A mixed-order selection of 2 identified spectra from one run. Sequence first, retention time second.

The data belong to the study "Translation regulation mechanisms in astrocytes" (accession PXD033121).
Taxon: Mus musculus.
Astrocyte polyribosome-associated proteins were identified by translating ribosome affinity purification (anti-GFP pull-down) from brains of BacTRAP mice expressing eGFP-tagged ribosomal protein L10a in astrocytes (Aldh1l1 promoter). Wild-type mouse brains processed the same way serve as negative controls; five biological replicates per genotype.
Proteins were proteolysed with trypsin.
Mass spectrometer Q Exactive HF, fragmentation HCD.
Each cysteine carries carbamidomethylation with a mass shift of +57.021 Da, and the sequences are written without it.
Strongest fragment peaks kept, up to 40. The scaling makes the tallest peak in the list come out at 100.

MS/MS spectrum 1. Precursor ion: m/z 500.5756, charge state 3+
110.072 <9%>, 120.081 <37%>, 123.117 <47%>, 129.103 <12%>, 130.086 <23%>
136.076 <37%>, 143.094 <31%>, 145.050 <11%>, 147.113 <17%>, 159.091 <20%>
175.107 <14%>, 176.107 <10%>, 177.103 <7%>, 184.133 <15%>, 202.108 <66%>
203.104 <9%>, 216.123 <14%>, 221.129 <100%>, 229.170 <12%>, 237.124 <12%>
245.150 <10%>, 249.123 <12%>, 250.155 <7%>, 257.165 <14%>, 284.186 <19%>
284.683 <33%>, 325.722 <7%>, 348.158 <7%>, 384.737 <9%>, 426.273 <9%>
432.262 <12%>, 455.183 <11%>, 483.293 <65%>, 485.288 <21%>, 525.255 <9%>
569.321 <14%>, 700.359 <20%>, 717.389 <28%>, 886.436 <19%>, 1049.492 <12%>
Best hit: TFTTYWMHWVK
ID confidence: 99%
Other possibilities: nothing close
Assigned peaks: 110.072: imm(H), 120.081: imm(F), 129.103: y1-H2O, 130.086: y1-NH3, 136.076: imm(Y), 147.113: y1, 159.091: imm(W), 175.107: int(TT-CO), 203.104: int(TT), 221.129: a2, 249.123: b2, 432.262: y3, 455.183: int(WMH), 525.255: y7^2+, 569.321: y4, 700.359: y5, 886.436: y6, 1049.492: y7
Eluted at 67.8 min

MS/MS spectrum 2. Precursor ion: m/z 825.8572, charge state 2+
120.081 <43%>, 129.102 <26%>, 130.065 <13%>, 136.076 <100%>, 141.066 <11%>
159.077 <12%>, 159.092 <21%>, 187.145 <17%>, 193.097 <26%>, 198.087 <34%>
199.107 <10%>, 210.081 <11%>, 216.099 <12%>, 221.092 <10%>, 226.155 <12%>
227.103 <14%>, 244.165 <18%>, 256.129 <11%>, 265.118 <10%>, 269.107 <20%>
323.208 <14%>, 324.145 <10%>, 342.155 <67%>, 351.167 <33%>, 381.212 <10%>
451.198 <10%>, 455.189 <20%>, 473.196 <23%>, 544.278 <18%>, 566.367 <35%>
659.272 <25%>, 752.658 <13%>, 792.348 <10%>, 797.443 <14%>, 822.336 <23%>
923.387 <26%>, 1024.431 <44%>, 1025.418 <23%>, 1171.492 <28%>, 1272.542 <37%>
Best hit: ASGYTFTTYWMHW
ID confidence: 99%
Other possibilities: nothing close
Assigned peaks: 120.081: imm(F), 136.076: imm(Y), 141.066: b2-H2O, 159.077: b2, 159.092: imm(W), 193.097: int(GY-CO), 198.087: b3-H2O, 216.099: b3, 221.092: int(GY), 265.118: int(YT), 269.107: int(MH), 324.145: y2-H2O, 342.155: y2, 451.198: int(TYW), 473.196: y3, 659.272: y4, 822.336: y5, 923.387: y6, 1024.431: y7, 1171.492: y8, 1272.542: y9
Eluted at 87.2 min